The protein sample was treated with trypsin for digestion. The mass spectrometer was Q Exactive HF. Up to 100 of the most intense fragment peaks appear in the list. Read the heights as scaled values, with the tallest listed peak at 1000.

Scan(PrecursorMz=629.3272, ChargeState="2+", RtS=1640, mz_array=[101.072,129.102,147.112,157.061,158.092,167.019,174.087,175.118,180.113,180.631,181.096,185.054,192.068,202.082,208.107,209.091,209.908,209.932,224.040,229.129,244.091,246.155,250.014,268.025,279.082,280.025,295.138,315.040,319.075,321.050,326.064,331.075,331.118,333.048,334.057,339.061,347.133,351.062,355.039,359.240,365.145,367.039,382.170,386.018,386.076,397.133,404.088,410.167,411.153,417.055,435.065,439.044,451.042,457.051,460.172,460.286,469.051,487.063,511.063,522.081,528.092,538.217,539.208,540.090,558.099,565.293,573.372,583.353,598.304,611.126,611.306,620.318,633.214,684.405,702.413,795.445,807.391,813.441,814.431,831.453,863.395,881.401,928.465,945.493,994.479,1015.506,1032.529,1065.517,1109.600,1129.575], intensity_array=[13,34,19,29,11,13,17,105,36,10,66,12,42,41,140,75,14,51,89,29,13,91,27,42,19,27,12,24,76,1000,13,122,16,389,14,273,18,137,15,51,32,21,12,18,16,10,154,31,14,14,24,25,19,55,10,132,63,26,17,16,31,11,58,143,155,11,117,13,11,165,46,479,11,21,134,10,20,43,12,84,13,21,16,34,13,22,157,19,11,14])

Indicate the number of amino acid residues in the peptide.
Residues: 11.

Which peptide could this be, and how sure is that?
QPSNEELTIAR
Estimated confidence: very strong

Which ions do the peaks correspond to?
a1 at 101.07 | y1-17 at 158.09 | y1 at 175.12 | b2-18 at 208.11 | b2-17 at 209.09 | y2-17 at 229.13 | y2 at 246.16 | b3-18 at 295.14 | y3 at 359.24 | b4-17 at 410.17 | y4 at 460.29 | b5-18 at 538.22 | b5-17 at 539.21 | y10^2 at 565.29 | y5 at 573.37 | prec-18^2 at 620.32 | y6-18 at 684.41 | y6 at 702.41 | y7-18 at 813.44 | y7-17 at 814.43 | y7 at 831.45 | b8-18 at 881.40 | y8-17 at 928.47 | y8 at 945.49 | b9-18 at 994.48 | y9-17 at 1015.51 | y9 at 1032.53 | b10-18 at 1065.52 | y10 at 1129.58

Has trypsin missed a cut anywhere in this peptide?
It has none.